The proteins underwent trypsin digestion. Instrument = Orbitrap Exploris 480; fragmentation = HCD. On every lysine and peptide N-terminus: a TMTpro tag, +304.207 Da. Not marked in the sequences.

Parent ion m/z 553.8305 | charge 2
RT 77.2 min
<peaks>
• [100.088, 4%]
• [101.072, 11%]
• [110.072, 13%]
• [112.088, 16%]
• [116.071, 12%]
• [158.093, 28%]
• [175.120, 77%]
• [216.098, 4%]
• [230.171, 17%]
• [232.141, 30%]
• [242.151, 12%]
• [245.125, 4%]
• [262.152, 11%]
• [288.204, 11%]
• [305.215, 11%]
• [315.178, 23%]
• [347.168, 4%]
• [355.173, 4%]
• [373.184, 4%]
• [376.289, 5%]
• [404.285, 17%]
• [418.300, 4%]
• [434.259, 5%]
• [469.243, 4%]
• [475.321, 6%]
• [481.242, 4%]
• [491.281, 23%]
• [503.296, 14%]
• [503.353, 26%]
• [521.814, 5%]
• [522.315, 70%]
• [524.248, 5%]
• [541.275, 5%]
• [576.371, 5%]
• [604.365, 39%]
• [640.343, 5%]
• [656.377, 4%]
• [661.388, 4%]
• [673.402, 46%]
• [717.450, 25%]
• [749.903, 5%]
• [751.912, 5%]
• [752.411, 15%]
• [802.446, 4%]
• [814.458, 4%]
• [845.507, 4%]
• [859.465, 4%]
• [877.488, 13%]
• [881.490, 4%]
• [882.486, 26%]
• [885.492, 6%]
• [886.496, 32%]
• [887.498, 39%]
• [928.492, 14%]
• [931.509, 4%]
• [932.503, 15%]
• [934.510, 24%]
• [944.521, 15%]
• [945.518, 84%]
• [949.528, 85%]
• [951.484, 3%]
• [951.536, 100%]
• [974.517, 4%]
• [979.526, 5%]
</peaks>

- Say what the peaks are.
  y1+ +R = 175.120; y2+ +S = 262.152; y4+ +LQ = 503.296; y6+ +GI = 673.402; b1+ +E = 434.259; b2+ +G = 491.281; b3+ +I = 604.365; b4+ +L = 717.450; b5+ +Q = 845.507; y1-NH3+ = 158.093; y2-NH3+ = 245.125; y3-NH3+ = 373.184; y6-NH3+ = 656.377; a3+ = 576.371; Imm-Q = 101.072; Imm-R-NH3 = 112.088; intact tag = 305.215

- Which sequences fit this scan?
  EGILQSR
Estimated confidence: near certain
Not ruled out: none